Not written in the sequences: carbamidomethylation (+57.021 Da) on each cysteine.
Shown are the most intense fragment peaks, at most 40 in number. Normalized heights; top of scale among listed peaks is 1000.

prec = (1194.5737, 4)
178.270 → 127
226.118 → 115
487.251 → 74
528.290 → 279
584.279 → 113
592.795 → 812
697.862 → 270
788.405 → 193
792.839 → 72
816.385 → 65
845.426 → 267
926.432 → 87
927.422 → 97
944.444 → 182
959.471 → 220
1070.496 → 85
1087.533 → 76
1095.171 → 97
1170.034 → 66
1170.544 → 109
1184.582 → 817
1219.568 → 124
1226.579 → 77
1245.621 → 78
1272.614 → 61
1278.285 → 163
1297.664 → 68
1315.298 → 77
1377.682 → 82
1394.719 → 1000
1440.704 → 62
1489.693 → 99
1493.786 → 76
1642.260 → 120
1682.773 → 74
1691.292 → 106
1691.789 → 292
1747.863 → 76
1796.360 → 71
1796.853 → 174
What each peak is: no assignments
Best candidate: no peptide assigned
Measured neutral mass: 4774.266 Da

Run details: The study's record names Saccharomyces cerevisiae and Homo sapiens. Cells lysed in guanidine HCl, reduced, alkylated with chloroacetamide, trypsin digested, C18 desalted, Fe(III)-IMAC phosphopeptide enrichment; EASY-nLC 1200 C18 nanoLC, Orbitrap Fusion Lumos DDA with HCD and Orbitrap MS2. The sample: extract: phosphopeptides (Fe(III)-IMAC enrichment). Spectra were acquired on Orbitrap Fusion Lumos.